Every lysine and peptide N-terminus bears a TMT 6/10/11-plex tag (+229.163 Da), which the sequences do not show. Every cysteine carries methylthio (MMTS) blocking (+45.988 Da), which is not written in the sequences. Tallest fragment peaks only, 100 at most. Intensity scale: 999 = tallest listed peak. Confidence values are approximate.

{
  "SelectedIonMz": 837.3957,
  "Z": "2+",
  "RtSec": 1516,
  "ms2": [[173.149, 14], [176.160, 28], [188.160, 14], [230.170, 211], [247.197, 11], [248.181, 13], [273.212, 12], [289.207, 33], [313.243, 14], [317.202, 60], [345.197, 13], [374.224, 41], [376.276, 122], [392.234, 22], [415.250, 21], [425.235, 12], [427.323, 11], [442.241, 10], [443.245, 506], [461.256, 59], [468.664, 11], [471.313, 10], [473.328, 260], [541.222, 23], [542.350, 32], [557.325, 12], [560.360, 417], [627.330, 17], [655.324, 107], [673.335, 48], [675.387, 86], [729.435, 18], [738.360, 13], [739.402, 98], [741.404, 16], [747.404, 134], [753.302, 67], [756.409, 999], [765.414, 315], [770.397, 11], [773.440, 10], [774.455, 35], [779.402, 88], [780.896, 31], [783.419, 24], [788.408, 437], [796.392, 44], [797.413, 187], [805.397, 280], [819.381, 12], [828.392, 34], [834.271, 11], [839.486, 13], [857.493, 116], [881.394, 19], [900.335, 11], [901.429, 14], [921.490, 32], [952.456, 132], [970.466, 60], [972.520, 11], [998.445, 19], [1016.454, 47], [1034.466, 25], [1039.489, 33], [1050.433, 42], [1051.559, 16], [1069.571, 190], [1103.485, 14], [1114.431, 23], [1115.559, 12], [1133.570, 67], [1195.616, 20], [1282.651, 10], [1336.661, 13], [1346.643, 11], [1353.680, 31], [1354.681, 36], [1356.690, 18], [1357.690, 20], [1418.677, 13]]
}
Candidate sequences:
#1 SGS(ph)PDM(ox)VDSPK (prob. 99%)
PTMs: phosphorylation on S3 and oxidation on M6 | Chemical formula: C61[13C]8H115N14[15N]2O27PS | Theoretical neutral mass: 1672.7785 Da | Explained intensity: 54% | From protein: Unconventional myosin-XVIIIa (Myo18a, A0A4Y5WWJ7) | Protein positions: 209-219 | Taxon: Mus musculus | Residues the ladder does not order: P4-D5
Marked peaks: 376.28 = y1 +K | 473.33 = y2 +P | 560.36 = y3 +S | 675.39 = y4 +D | 774.46 = y5 +V | 921.49 = y6 +M(ox) | 1133.57 = y8 +PD | 317.20 = b1 +S | 374.22 = b2 +G | 541.22 = b3 +S(ph) | 753.30 = b5 +PD | 900.34 = b6 +M(ox) | 1114.43 = b8 +VD | 542.35 = y3-H2O | 857.49 = y6-CH4SO | 972.52 = y7-CH4SO | 1069.57 = y8-CH4SO | 1115.56 = y8-H2O | 443.25 = b3-H3PO4 | 655.32 = b5-H3PO4 | 901.43 = b7-H3PO4 | 1016.45 = b8-H3PO4 | 1050.43 = b8-CH4SO | 1103.49 = b9-H3PO4 | 289.21 = a1 | 788.41 = precursor-H3PO4(2+) | 805.40 = precursor-CH4SO(2+) | 828.39 = precursor-H2O(2+) | 230.17 = tag ion

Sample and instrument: Species: Mus musculus. Sample conditions: strain: C57BL/6J; material: quadriceps muscle; extract: TiO2 phosphopeptide enrichment (acetyl-lysine flow-through); sex: male; mixed groups: young, aged, aged + Corylin, pooled reference. Protein cleavage by trypsin. Acquisition instrument: Orbitrap Fusion Lumos.